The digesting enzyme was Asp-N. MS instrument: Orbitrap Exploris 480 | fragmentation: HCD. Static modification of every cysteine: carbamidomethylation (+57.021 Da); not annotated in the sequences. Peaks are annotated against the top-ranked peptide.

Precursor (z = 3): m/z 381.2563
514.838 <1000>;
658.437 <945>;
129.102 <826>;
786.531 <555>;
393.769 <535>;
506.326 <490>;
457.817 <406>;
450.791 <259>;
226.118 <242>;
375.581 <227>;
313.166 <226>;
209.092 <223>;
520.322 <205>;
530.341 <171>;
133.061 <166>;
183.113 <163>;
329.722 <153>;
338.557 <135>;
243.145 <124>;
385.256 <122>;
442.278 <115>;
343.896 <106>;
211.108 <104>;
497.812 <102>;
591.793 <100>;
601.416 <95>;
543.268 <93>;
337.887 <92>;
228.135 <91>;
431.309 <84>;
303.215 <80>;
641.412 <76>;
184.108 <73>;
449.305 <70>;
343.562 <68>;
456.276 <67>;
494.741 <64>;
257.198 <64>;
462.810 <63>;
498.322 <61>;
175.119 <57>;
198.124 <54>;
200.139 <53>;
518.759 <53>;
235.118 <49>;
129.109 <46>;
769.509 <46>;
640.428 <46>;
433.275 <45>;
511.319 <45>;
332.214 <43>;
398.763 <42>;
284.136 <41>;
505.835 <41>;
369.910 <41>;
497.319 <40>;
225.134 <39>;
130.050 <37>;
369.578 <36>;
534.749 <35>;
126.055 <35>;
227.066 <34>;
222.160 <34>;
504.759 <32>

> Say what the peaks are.
y2+ +RK at 303.215, y3+ +K at 431.309, y5+ +GL at 601.416, y6+ +G at 658.437, y6++ at 329.722, y7+ +K at 786.531, y7++ at 393.769, y8++ +K at 457.817, y9++ +N at 514.838, y9+++ at 343.562, b2+ +LN at 228.135, y1-H2O+ at 129.102, y6-NH3+ at 641.412, y7-NH3+ at 769.509, y7-NH3++ at 385.256, y8-NH3++ at 449.305, y9-NH3++ at 506.326, b2-NH3+ at 211.108, a2+ at 200.139, precursor-NH3+++ at 375.581, internal NK at 243.145, internal KK at 257.198

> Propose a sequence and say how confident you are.
LNKKGGLKRK
Estimated probability: 99%